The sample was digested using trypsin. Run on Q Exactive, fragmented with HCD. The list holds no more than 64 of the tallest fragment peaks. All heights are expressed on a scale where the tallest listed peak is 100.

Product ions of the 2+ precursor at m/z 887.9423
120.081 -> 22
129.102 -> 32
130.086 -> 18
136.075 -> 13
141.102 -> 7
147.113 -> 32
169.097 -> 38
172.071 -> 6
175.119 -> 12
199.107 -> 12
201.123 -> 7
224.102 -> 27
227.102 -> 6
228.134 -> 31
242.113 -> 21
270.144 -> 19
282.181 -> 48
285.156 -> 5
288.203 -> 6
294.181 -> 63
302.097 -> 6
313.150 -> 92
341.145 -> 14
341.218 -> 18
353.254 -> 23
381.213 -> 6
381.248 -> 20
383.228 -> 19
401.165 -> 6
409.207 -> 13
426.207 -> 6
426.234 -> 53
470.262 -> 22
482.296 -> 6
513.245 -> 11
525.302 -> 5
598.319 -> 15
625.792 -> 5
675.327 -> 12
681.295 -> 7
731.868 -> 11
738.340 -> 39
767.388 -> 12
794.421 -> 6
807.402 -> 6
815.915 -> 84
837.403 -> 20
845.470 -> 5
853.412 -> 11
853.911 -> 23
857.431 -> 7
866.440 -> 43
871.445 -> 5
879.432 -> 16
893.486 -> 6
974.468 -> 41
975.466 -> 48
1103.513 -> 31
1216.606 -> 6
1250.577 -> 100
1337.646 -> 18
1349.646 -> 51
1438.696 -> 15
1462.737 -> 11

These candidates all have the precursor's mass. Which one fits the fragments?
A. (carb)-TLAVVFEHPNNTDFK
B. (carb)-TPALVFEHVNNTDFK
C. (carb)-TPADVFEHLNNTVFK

B, that is, (carb)-TPALVFEHVNNTDFK.

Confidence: 0.90
Ions assigned:
120.081 → F immonium
129.102 → y1-H2O
130.086 → y1-NH3
141.102 → int. PA-CO
147.113 → y1
169.097 → int. PA
224.102 → b2-H2O
242.113 → b2
282.181 → int. PAL
285.156 → a3
294.181 → y2
313.150 → b3
381.248 → int. PALV
409.207 → y3
426.234 → b4
513.245 → int. VFEH
525.302 → b5
625.792 → y10^2
675.327 → y11^2
731.868 → y12^2
738.340 → y6
767.388 → y13^2
807.402 → y14-NH3^2
815.915 → y14^2
837.403 → y7
879.432 → prec-NH3^2
974.468 → y8
975.466 → y8 iso1
1103.513 → y9
1250.577 → y10
1349.646 → y11
1462.737 → y12